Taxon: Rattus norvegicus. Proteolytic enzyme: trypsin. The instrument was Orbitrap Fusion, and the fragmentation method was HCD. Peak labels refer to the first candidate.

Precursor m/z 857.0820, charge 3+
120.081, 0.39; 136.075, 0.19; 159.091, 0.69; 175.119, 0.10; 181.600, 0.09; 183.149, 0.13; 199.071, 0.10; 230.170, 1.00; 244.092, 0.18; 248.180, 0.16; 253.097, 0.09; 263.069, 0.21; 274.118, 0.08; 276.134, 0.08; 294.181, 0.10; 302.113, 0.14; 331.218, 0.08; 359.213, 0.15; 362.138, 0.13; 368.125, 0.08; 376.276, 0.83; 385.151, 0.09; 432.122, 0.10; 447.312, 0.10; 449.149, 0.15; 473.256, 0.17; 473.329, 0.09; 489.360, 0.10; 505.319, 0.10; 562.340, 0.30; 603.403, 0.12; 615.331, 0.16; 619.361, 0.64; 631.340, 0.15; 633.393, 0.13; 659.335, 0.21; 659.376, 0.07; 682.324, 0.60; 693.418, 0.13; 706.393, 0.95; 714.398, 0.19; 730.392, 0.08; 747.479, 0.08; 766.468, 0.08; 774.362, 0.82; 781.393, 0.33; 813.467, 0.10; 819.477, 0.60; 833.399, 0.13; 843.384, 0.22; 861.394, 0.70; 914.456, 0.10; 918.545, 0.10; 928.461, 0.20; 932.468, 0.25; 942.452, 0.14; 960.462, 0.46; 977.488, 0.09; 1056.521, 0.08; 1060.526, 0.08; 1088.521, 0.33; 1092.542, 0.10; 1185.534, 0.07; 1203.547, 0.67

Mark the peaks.
- y1, 376.276
- y2, 505.319
- y3, 562.340
- y4, 619.361
- y5, 706.393
- y6, 819.477
- y7, 918.545
- b1, 359.213
- b3, 473.256
- b4, 659.335
- b5, 774.362
- b6, 861.394
- b7, 960.462
- b8, 1088.521
- b9, 1203.547
- b6-H2O, 843.384
- b7-H2O, 942.452
- b9-H2O, 1185.534
- a1, 331.218
- a4, 631.340
- a6, 833.399
- a7, 932.468
- a8, 1060.526
- internal QD, 244.092
- internal M(ox)D, 263.069
- internal WD-CO, 274.118
- internal WD, 302.113
- internal M(ox)DV, 362.138
- internal DWM(ox), 449.149
- imm W, 159.091
- cleaved tag, 230.170

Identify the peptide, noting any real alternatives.
(tmt)-EGGWDSVQDWM(ox)DVLSGGEK(tmt), probability 99%

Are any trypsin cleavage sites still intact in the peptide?
Zero.

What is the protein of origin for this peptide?
ATP-binding cassette sub-family D member 3 (Abcd3, P16970), residues 558 to 576.